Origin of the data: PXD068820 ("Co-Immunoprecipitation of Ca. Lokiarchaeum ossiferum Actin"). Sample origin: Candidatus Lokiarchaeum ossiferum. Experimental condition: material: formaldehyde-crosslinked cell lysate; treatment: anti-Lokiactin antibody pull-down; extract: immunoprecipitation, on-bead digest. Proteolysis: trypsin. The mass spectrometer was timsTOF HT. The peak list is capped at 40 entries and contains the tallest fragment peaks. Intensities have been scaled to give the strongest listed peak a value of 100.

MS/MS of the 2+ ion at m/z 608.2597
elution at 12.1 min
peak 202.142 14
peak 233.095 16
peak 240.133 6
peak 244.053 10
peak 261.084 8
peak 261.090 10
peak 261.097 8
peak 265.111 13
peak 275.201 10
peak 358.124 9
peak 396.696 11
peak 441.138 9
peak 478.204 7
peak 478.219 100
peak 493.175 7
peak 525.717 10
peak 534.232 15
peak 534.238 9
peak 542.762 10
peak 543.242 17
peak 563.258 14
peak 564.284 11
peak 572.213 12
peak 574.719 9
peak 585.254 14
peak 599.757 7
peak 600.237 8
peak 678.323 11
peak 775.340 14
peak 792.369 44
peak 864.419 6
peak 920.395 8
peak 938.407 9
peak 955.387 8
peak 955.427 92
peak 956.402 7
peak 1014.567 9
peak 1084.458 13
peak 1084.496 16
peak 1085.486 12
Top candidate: MEYNNC[Carbamidomethyl]EKK - 99%
Mods: carbamidomethylation on C6
Calculated monoisotopic mass: 1214.5060 Da
Precursor mass error: -0.9 ppm
Matched intensity: 54%
Backbone bonds with an ion: 5 of 8
Source protein: FAD-binding PCMH-type domain-containing protein (NEF87_004856, A0ABY6I174)
Precursor neutral mass: 1214.505 Da
Assigned peaks:
| m/z | ion |
|---|---|
| 564.284 | y4 |
| 678.323 | y5 |
| 792.369 | y6 |
| 955.427 | y7 |
| 478.219 | y7^2 |
| 1084.458 | y8 |
| 261.090 | b2 |
| 775.340 | y6-NH3 |
| 938.407 | y7-NH3 |
| 534.232 | y8-NH3^2 |
| 233.095 | a2 |